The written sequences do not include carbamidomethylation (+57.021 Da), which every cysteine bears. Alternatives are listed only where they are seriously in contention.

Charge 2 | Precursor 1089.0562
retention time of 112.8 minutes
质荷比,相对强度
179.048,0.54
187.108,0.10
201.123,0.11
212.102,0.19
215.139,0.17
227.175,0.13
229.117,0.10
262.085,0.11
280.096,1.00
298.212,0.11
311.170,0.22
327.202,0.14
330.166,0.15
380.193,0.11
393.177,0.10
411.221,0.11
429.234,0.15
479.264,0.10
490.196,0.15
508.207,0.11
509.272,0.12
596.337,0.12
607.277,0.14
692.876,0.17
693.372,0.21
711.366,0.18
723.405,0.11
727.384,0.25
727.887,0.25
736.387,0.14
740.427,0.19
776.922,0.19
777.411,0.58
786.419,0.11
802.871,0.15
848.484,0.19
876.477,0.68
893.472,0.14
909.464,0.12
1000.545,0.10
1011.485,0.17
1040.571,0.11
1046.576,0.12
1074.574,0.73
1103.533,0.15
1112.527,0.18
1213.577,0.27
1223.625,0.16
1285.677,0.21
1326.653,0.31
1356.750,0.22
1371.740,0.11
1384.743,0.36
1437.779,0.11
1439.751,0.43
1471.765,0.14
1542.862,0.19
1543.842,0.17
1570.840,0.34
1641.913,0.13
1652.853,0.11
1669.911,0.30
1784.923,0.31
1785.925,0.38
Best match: LTGMAFRVPTPNVSVVDLTC
P(correct): 99%
Also possible: none in contention
Mods: only the fixed ones
Theoretical neutral mass: 2176.1020 Da
Cleavages seen: 12 of 19
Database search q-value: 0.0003
Neutral mass: 2176.098 Da
Ion assignments:
179.048 → y1
187.108 → int VS
201.123 → int DL-CO
212.102 → int PN
215.139 → b2
229.117 → int DL
262.085 → y2-H2O
280.096 → y2
311.170 → int PNV
330.166 → int DLT
393.177 → y3
429.234 → int VDLT
490.196 → y4-H2O
508.207 → y4
509.272 → int PTPNV
596.337 → int PNVSVV
607.277 → y5
692.876 → b13++
693.372 → b13++ M+1
727.384 → b14-H2O++
727.887 → b14-NH3++
736.387 → b14++
776.922 → b15-H2O++
777.411 → b7
848.484 → a8
876.477 → b8
1046.576 → a10
1074.574 → b10
1103.533 → y10
1285.677 → b12
1356.750 → a13
1384.743 → b13
1471.765 → b14
1570.840 → b15
1641.913 → a16
1669.911 → b16
1784.923 → b17
1785.925 → b17 M+1

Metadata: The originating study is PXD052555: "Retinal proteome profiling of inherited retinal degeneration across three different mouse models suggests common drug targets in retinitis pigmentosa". The sample material stems from Mus musculus. Conditions of this sample: material: retina; genotype: wild type; health: healthy; time: postnatal day 38; setting: dark rearing to postnatal day 28, then cyclic light rearing for 9 days; sex: female. Protein digestion was performed with trypsin. Instrument = Q Exactive; fragmentation = HCD.